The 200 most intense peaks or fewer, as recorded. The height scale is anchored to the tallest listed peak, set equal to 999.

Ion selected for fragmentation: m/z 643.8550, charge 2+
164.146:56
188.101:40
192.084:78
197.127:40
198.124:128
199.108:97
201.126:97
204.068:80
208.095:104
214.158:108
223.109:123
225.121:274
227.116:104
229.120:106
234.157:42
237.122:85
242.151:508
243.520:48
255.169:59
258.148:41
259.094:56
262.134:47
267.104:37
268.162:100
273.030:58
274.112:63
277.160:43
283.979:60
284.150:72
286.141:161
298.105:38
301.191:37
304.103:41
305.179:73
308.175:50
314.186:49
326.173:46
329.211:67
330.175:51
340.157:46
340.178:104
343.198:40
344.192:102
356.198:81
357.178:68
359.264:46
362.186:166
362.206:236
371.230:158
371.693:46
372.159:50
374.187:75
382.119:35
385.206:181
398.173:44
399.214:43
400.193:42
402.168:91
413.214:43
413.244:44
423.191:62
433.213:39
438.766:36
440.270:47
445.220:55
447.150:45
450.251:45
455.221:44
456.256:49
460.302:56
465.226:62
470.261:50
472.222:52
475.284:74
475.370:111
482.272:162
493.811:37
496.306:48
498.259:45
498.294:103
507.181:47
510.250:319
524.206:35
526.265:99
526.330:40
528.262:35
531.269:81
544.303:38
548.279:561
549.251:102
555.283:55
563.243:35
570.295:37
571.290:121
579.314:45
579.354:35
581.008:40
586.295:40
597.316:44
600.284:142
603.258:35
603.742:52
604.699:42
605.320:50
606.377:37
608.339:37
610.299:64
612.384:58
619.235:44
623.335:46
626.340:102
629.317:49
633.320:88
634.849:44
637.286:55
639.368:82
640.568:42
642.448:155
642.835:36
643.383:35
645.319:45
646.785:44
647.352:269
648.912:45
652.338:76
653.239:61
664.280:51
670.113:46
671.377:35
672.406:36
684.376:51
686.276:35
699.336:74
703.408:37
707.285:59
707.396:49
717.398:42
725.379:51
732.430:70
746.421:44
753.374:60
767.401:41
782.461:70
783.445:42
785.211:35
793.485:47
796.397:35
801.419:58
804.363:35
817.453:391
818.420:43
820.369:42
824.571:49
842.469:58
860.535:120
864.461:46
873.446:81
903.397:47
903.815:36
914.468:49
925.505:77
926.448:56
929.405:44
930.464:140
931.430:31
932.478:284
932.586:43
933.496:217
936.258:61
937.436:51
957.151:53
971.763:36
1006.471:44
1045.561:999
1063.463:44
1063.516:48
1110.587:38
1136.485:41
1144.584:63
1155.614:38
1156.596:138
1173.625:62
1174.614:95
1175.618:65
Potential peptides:
* IQLDGLVWGASK [almost certain, 99%]
Mods: none | Formula: C59H95N15O17 | Calculated monoisotopic mass: 1285.7030 Da | Share of listed intensity explained: 34% | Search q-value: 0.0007 | Specificity: one end was not made by the enzyme
Labelled peaks:
- 214.158: a2
- 225.121: b2-NH3
- 242.151: b2
- 286.141: internal LDG
- 305.179: y3
- 344.192: y4-H2O
- 357.178: internal QLD
- 362.206: y4
- 385.206: internal DGLV
- 456.256: internal GLVW
- 470.261: b4
- 510.250: b5-NH3
- 548.279: y5
- 623.335: b6-NH3
- 634.849: precursor-H2O 2+
- 647.352: y6
- 817.453: y8
- 914.468: y9-H2O
- 925.505: b8
- 932.478: y9
- 1045.561: y10
- 1155.614: y11-H2O
- 1156.596: y11-NH3
- 1173.625: y11

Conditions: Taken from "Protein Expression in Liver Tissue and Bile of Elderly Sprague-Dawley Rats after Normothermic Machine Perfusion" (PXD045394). Biological source: Rattus norvegicus. Conditions of this sample: strain: Sprague-Dawley; material: liver tissue. Digestion: trypsin. For these measurements the instrument was impact II.